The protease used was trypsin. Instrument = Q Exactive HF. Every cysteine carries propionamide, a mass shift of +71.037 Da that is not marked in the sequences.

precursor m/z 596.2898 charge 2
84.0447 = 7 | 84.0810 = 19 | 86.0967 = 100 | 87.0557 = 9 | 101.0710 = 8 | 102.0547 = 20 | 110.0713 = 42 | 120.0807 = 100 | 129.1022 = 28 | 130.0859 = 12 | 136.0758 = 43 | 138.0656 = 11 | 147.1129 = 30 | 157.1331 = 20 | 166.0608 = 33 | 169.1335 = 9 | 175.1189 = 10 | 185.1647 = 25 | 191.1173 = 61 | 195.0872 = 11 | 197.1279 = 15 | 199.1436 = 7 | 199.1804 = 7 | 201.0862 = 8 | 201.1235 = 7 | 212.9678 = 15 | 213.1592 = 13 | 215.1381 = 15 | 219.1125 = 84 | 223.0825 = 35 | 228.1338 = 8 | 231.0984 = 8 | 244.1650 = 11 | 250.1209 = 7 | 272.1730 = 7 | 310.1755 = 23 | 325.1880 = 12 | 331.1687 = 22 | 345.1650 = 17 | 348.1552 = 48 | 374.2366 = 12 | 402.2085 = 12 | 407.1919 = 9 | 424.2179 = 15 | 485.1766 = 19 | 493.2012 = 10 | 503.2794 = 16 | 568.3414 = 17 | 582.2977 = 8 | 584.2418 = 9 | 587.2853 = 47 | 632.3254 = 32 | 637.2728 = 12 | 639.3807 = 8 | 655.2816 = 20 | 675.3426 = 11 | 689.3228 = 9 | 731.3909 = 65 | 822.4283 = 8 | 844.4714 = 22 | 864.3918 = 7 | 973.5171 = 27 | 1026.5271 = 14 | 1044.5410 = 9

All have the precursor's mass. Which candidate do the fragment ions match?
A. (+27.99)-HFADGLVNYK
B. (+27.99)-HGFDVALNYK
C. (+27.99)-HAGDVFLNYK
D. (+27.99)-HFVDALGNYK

B, namely (+27.99)-HGFDVALNYK.

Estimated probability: 0.85
What each peak is: 84.0810 -> K-NH3 immonium, 86.0967 -> L/I immonium, 87.0557 -> N immonium, 110.0713 -> H immonium, 120.0807 -> F immonium, 129.1022 -> y1-H2O, 130.0859 -> y1-NH3, 136.0758 -> Y immonium, 138.0656 -> a1, 147.1129 -> y1, 166.0608 -> b1, 195.0872 -> a2, 223.0825 -> b2, 228.1338 -> int(LN), 310.1755 -> y2, 407.1919 -> y3-NH3, 424.2179 -> y3, 485.1766 -> b4, 584.2418 -> b5, 587.2853 -> prec-H2O(2+), 637.2728 -> b6-H2O, 655.2816 -> b6, 822.4283 -> y7, 864.3918 -> b8-H2O, 1026.5271 -> y9